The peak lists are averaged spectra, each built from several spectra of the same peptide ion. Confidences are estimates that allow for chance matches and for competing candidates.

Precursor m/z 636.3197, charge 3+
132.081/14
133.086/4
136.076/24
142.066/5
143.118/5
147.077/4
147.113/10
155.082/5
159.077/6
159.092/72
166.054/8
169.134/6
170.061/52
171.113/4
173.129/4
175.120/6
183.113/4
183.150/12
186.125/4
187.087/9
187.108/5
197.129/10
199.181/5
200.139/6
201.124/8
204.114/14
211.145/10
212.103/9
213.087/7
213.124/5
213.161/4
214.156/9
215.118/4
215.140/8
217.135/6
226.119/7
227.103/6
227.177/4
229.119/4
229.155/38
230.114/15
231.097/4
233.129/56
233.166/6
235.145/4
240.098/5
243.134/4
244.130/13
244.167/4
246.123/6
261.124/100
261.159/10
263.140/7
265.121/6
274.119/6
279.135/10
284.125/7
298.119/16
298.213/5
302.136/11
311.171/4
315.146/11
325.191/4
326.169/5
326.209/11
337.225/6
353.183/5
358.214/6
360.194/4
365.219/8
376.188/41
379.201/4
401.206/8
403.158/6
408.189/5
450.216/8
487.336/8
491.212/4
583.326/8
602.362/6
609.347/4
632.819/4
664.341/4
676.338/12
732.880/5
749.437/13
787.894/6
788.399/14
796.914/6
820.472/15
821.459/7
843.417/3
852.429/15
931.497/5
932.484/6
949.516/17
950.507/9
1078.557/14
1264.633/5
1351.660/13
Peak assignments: {"159.09": "W immonium", "949.52": "y8", "298.12": "b2-17", "852.43": "y14-17^2+", "820.47": "y7", "1078.56": "y9", "788.40": "y13-17^2+", "749.44": "y6", "1351.66": "y11", "676.34": "y11^2+", "315.15": "b2", "147.11": "y1", "950.51": "y8 13C", "487.34": "y4", "201.12": "y2-17", "602.36": "y5", "787.89": "y13-18^2+", "932.48": "y8-17", "200.14": "y2-18", "403.16": "internal SWE", "796.91": "y13^2+", "732.88": "y12^2+", "931.50": "y8-18", "1264.63": "y10", "244.17": "y4^2+", "632.82": "y10^2+"}
Potential peptides:
- WQQISWEEAFDRIAK 99%
Modified residues: none
Formula: C88H127N23O25
Calculated mass: 1905.9373 Da
Explained intensity: 29%
From protein: Formate dehydrogenase-O major subunit (fdoG, P32176)
Taxon: Escherichia coli
Order not shown by the fragments: W1-Q2, R12-A14

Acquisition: The sample was obtained from Escherichia coli. Acquired with HCD fragmentation.